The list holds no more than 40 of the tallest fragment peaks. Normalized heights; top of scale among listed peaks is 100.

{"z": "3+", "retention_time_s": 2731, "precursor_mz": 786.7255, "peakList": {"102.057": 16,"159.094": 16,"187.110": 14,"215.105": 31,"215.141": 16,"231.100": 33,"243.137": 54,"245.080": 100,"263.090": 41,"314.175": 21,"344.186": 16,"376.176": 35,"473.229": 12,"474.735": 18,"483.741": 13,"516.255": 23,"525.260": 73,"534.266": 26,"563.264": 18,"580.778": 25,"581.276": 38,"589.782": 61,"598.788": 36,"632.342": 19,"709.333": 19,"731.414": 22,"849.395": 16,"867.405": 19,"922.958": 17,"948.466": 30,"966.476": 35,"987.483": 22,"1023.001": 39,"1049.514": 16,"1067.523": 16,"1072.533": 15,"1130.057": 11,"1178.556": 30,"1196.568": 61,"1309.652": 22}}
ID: VDLAEDDGREVNWQVNVNGTK, probability 0.60
Neutral mass: 2357.155 Da
Peak assignments: 632.342 y6 | 731.414 y7 | 1072.533 y19++ | 1130.057 y20++ | 215.105 b2 | 187.110 a2 | 102.057 imm E | 159.094 imm W
Probable second peptide in the scan: EGGHTVGAGTVTEIED, 2+, precursor 786.37. Ions: 263.090 y2 | 376.176 y3 | 581.276 b6 | 709.333 b8 | 867.405 b10 | 966.476 b11 | 1067.523 b12 | 1196.568 b13 | 1309.652 b14

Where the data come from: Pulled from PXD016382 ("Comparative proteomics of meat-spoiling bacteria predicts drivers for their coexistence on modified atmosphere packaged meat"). Conditions of this sample: material: bacterial cells; medium: meat simulation medium; time: exponential growth phase. Digestion: trypsin. The peptide ions were fragmented by HCD; the mass spectrometer was Q Exactive HF-X.